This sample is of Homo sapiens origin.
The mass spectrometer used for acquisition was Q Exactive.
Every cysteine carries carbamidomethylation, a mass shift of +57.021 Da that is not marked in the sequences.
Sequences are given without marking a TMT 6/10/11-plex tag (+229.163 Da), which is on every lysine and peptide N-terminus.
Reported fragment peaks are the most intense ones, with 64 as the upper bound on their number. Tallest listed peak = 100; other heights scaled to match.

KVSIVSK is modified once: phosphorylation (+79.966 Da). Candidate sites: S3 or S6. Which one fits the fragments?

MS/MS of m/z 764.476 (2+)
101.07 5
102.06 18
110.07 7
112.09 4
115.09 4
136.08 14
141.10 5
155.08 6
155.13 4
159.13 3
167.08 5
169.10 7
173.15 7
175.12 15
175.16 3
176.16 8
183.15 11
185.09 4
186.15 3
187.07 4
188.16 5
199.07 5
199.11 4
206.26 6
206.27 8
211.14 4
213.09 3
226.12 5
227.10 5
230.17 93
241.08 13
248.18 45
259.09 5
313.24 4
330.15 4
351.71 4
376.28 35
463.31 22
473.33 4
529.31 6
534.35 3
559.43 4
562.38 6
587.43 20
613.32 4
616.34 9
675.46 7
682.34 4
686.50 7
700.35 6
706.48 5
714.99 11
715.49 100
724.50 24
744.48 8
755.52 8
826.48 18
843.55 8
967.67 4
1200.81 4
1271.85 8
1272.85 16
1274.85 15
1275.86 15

S3 fits y2+ at 463.31, y3+ at 562.38 and y4+ at 675.46; the alternative, S6, fails to. S3 is the site: KVS[Phospho]IVSK.

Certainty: 99%
Marked peaks: {"whole tag": 230.17, "y1+": 376.28, "y2+": 463.31, "a1+": 559.43, "y3+": 562.38, "b1+": 587.43, "y4+": 675.46, "b2+": 686.50, "precursor-H3PO4++": 715.49, "y5-H3PO4+": 744.48, "b3-H3PO4+": 755.52, "y6-H3PO4+": 843.55, "b5-H3PO4+": 967.67}